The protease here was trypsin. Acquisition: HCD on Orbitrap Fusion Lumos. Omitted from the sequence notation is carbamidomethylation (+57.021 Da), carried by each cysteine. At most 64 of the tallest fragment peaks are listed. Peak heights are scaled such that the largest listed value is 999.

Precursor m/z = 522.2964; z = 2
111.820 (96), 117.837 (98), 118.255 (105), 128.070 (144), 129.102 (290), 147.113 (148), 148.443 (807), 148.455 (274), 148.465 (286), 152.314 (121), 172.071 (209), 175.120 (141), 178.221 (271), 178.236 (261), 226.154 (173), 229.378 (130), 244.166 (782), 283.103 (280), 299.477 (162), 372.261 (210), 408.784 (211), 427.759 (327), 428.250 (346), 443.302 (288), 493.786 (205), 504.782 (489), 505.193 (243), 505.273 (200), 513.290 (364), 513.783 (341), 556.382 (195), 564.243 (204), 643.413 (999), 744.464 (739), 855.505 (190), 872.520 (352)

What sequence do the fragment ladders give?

Given a precursor m/z of 522.2964 and a charge of 2+, the neutral mass equals 1042.578 Da.

Take water plus a proton (19.018) as the start and read the y series from the C-terminus:
y1 147.113: +128.095 = K
y2 244.166: +97.053 = P
y3 372.261: +128.095 = K
y4 443.302: +71.041 = A
y5 556.382: +113.080 = L/I
y6 643.413: +87.031 = S
y7 744.464: +101.051 = T
y8 872.520: +128.056 = Q
The gap from the last y ion to the whole peptide (MH+) is 171.07, which corresponds to a gap that fits G + N (order open)

Combined: {171.07}QTSLAKPK. These steps give only the mass of each gap. Mass does not tell L from I, so L stands for either.

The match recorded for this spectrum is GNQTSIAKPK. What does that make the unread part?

Gap 171.07 -> GN (171.064)
Peptide mass: 1042.577 Da (calculated).

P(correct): 99%
Ions assigned: y1-18 = 129.102; y1 = 147.113; b2 = 172.071; y2-18 = 226.154; y2 = 244.166; b3-17 = 283.103; y3 = 372.261; y8-18^2+ = 427.759; y8-17^2+ = 428.250; y4 = 443.302; y9^2+ = 493.786; precursor-18^2+ = 513.290; precursor-17^2+ = 513.783; y5 = 556.382; y6 = 643.413; y7 = 744.464; y8 = 872.520